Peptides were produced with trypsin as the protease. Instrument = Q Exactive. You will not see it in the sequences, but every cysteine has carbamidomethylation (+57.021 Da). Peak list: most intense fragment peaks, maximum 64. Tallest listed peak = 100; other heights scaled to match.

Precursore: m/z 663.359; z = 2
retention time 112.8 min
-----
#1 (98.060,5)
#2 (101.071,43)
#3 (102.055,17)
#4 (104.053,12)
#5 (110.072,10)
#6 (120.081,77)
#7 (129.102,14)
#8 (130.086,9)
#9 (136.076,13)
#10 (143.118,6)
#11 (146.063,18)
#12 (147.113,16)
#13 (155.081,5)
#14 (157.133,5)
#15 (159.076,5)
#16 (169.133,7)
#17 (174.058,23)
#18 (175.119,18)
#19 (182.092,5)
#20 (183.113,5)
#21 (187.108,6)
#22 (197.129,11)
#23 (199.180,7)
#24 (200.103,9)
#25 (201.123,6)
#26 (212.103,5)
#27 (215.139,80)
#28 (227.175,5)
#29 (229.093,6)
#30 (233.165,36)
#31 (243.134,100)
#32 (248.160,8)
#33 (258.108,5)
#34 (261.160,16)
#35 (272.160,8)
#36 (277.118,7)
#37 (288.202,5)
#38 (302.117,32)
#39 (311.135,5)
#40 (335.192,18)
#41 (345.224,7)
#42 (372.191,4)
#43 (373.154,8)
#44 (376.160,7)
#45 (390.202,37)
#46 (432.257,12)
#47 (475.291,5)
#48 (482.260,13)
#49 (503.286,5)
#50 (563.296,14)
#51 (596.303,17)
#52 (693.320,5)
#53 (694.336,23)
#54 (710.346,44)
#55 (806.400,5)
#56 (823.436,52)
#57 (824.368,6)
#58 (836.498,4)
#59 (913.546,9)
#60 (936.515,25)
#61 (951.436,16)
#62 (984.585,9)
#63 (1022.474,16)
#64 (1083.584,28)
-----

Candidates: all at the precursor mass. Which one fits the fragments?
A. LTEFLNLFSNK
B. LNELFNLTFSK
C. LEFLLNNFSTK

Answer: C
Matched ions (b and y): 3 for A, 2 for B and 12 for C.

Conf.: 99%
Ions assigned: 243.13 [b2], 215.14 [a2], 120.08 [imm(F)], 823.44 [y7], 710.35 [y6], 390.20 [b3], 233.17 [internal FL-CO], 1083.58 [y9], 936.52 [y8], 335.19 [y3], 102.06 [imm(E)], 596.30 [y5], 147.11 [y1], 261.16 [internal FL], 129.10 [y1-H2O], 482.26 [y4], 130.09 [y1-NH3], 248.16 [y2], 277.12 [internal EF], 376.16 [internal NNF], 199.18 [internal LL-CO], 229.09 [internal NN], 227.18 [internal LL], 503.29 [b4], 693.32 [y6-NH3], 806.40 [y7-NH3], 475.29 [a4], 372.19 [b3-H2O]